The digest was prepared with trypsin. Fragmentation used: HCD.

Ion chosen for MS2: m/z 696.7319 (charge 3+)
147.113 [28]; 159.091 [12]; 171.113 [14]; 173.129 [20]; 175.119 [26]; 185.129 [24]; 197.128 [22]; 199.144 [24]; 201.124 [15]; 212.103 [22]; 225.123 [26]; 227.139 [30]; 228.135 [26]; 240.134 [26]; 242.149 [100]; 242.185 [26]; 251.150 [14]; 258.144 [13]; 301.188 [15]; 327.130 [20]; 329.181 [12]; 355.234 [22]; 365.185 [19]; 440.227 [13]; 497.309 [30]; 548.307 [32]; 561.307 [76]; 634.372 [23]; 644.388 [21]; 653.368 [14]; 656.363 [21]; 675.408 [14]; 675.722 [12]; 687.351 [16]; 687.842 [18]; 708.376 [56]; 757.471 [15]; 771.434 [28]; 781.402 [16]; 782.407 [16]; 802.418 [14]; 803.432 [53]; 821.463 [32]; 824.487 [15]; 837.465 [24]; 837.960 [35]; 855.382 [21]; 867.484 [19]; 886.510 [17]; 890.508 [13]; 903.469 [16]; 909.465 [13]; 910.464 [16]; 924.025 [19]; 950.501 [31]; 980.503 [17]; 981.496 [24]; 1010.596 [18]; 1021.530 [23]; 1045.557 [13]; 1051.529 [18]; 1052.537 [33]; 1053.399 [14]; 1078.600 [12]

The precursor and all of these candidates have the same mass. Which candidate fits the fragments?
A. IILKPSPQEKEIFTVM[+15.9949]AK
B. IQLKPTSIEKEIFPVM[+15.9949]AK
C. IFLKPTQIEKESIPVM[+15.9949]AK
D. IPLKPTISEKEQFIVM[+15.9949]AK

Answer: B
Count the b and y ions that match: 2 for A, 14 for B, 3 for C and 3 for D.

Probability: 0.99
Peak identities: 147.113 y1; 201.124 y2-NH3; 225.123 b2-NH3; 242.149 b2; 301.188 y3-CH4SO; 355.234 b3; 365.185 y3; 497.309 y5-CH4SO; 561.307 y5; 634.372 b11++; 656.363 int PTSIEK; 708.376 y6; 771.434 y14-CH4SO++; 803.432 y14++; 821.463 y7; 867.484 y15++; 886.510 y8-CH4SO; 924.025 y16++; 950.501 y8; 1010.596 b9; 1078.600 y9